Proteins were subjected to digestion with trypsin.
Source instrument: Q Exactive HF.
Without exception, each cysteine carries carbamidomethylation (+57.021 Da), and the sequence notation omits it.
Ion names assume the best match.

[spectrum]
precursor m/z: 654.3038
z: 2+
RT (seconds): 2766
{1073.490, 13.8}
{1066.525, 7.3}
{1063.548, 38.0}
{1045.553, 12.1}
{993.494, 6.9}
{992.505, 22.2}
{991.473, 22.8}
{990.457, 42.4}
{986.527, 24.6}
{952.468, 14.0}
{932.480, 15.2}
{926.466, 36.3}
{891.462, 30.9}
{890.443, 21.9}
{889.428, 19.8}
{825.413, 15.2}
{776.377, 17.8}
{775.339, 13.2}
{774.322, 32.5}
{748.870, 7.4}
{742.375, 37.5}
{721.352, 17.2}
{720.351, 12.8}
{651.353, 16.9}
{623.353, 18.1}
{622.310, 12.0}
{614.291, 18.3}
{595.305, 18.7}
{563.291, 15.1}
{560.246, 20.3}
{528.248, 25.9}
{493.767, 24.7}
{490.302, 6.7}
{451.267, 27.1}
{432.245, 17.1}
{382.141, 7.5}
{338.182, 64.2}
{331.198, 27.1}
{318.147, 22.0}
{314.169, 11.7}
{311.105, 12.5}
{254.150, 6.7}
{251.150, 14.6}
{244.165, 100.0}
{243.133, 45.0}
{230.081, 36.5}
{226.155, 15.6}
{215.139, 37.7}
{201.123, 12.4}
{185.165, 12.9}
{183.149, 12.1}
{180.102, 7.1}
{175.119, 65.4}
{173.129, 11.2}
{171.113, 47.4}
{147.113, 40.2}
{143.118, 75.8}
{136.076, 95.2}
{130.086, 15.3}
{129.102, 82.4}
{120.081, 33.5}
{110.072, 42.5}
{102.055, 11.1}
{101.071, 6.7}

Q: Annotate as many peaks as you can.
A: 120.08 is Imm-F | 129.10 is y1-H2O | 130.09 is y1-NH3 | 136.08 is Imm-Y | 143.12 is a2 | 147.11 is y1 | 171.11 is b2 | 226.16 is y2-H2O | 244.17 is y2 | 254.15 is b3-CH4SO | 314.17 is y3-NH3 | 318.15 is b3 | 331.20 is y3 | 432.25 is y4 | 560.25 is y9-H2O^2 | 595.31 is y5 | 742.38 is y6 | 825.41 is y7-CH4SO | 926.47 is y8-CH4SO | 990.46 is y8 | 1073.49 is y9-CH4SO

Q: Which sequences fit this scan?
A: GLM[+15.9949]TM[+15.9949]FYTSPK
Match confidence: confident, 99%
Lower-ranked matches: none close

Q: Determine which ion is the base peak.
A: At m/z 244.165 the ion is y2, which denotes the last 2 residues (PK), charge 1+.

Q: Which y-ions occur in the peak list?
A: y1, y2, y3, y4, y5, y6 and y8.

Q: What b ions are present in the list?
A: b2 and b3.

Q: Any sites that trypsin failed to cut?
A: Count: 0.